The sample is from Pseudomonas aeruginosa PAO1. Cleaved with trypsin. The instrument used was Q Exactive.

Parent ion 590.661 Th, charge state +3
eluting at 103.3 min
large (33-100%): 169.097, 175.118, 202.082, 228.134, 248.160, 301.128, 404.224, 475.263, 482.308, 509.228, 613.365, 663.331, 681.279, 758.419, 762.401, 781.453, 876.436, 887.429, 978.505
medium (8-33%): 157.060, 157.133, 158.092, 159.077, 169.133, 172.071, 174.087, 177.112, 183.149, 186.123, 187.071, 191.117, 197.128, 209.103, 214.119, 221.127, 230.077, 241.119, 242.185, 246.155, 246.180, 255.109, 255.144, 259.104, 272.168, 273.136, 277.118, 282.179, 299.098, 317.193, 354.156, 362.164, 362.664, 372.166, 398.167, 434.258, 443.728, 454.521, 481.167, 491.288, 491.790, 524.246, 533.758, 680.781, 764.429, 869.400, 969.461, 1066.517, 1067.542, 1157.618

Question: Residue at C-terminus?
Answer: K = lysine.

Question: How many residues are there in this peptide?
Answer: 17 residues.

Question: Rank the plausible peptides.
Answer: NGTLKVPAINVNDSVTK 0.99

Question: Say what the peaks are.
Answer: 663.331 y6, 876.436 y8, 781.453 b8, 613.365 b6, 248.160 y2, 762.401 y7, 1157.618 y11, 434.258 y4, 764.429 b8-NH3, 255.109 b3-H2O, 282.179 int(PAI), 172.071 b2